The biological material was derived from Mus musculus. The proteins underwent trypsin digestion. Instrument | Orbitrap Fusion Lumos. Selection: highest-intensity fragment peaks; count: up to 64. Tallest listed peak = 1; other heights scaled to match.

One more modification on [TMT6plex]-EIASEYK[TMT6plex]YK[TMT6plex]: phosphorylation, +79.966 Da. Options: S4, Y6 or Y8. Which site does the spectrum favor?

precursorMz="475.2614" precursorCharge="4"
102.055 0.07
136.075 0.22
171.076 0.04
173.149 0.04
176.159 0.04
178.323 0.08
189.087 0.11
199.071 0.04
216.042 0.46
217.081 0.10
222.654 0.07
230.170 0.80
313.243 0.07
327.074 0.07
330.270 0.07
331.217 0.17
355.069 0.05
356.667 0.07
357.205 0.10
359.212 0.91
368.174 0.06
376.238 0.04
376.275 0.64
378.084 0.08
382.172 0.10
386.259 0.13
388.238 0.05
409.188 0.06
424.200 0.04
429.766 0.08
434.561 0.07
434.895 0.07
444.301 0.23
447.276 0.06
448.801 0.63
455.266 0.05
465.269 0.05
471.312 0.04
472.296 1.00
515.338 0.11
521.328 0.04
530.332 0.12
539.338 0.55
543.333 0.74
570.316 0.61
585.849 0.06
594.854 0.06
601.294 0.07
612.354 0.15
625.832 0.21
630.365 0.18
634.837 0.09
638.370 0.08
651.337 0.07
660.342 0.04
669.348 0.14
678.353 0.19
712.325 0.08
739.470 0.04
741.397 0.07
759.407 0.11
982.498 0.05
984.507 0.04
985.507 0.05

The modification resides on Y6; written in full, [TMT6plex]-EIASEY[Phospho]K[TMT6plex]YK[TMT6plex]. Modification at Y6 explains y(4)²⁺ at 570.316, b(4) at 630.365 and b(5) at 759.407; modification at S4 does not. Modification at Y6 explains y(3)²⁺ at 448.801 and y(2) at 539.338; modification at Y8 does not.

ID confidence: 0.98
Peak labels:
Imm-E: 102.055
Imm-Y: 136.075
int. SE-CO: 189.087
int. SE-H2O: 199.071
Imm-Y(ph): 216.042
int. SE: 217.081
intact tag: 230.170
a(1): 331.217
b(1): 359.212
y(1): 376.275
a(2): 444.301
y(3)²⁺: 448.801
b(2): 472.296
a(3): 515.338
y(2)-H2O: 521.328
y(2): 539.338
b(3): 543.333
y(4)²⁺: 570.316
int. Y[Phospho]K[TMT6plex]: 601.294
b(4)-H2O: 612.354
y(5)-H2O²⁺: 625.832
b(4): 630.365
y(5)²⁺: 634.837
y(6)-H2O²⁺: 669.348
y(6)²⁺: 678.353
b(5)-H2O: 741.397
b(5): 759.407